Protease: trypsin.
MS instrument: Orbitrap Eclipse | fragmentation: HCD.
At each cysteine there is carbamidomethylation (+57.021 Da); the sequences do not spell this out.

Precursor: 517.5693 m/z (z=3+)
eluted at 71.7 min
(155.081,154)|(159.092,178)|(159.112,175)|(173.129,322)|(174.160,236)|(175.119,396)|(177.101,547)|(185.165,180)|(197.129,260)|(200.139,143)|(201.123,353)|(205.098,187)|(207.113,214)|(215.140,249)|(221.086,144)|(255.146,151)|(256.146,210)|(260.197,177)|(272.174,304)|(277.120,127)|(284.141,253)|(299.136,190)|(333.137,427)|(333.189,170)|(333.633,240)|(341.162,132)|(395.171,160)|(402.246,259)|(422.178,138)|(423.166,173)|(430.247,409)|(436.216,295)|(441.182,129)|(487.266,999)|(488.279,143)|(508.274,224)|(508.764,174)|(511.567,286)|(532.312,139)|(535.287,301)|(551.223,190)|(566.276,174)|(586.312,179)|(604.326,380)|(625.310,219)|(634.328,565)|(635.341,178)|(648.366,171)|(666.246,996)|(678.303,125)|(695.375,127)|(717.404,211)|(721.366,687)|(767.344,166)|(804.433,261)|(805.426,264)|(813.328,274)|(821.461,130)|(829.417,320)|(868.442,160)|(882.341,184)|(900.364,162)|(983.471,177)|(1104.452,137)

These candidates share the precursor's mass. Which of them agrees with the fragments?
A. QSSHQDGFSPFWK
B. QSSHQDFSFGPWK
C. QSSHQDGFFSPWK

The answer is B. b and y ions matched in the spectrum: 3 for A, 7 for B and 4 for C.

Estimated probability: 0.99
Interpreted peaks: 155.081 -> int. GP, 159.092 -> W immonium, 177.101 -> int. FG-28, 205.098 -> int. FG, 207.113 -> y3-17^2+, 256.146 -> int. PW-28, 284.141 -> int. PW, 333.137 -> b6-18^2+, 333.189 -> y2, 333.633 -> b6-17^2+, 341.162 -> int. GPW, 422.178 -> b4-18, 423.166 -> b4-17, 430.247 -> y3, 487.266 -> y4, 511.567 -> prec-18^3+, 551.223 -> b5-17, 634.328 -> y5, 666.246 -> b6-17, 721.366 -> y6, 813.328 -> b7-17, 868.442 -> y7, 900.364 -> b8-17, 983.471 -> y8, 1104.452 -> b10-17